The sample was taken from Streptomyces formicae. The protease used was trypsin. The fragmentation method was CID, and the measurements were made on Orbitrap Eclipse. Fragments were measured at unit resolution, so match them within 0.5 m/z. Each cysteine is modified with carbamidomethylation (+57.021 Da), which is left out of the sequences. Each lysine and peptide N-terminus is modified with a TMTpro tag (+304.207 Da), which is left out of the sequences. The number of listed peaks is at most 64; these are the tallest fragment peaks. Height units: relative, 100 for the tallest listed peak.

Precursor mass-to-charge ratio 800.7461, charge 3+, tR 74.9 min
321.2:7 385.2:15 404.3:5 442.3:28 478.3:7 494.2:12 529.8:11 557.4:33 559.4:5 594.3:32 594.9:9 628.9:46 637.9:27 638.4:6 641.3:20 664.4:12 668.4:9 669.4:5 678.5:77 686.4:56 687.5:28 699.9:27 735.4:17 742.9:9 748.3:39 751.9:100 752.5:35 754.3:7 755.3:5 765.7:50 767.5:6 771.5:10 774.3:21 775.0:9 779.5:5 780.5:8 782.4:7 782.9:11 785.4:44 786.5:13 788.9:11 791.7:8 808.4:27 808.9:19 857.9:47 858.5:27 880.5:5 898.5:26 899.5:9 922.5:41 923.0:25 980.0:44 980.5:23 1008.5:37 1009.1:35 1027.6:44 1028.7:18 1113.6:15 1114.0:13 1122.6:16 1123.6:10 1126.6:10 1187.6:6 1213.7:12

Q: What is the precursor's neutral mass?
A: 2399.216 Da, calculated as (m/z − 1.00728) × 3.

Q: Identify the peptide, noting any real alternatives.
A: HTDLTDAESVELVEDGPLR
P(correct): 99%

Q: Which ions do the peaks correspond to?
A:
385.2,y3
442.3,y4 or b1
494.2,b6 2+
529.8,b7 2+
557.4,y5
594.3,b8 2+
628.9,b9-H2O 2+
637.9,b9 2+
668.4,y6-H2O
678.5,b10-H2O 2+
686.4,y6
742.9,b11-H2O 2+
751.9,b11 2+
767.5,y7-H2O
771.5,b4
785.4,y7
786.5,y7 isotope
808.4,b12 2+
857.9,b13 2+
880.5,y8-H2O
898.5,y8
899.5,y8 isotope
922.5,b14 2+
980.0,y18 2+ or b15 2+
1008.5,b16 2+
1027.6,y9
1028.7,y9 isotope
1113.6,b18 2+
1126.6,y10
1187.6,b8
1213.7,y11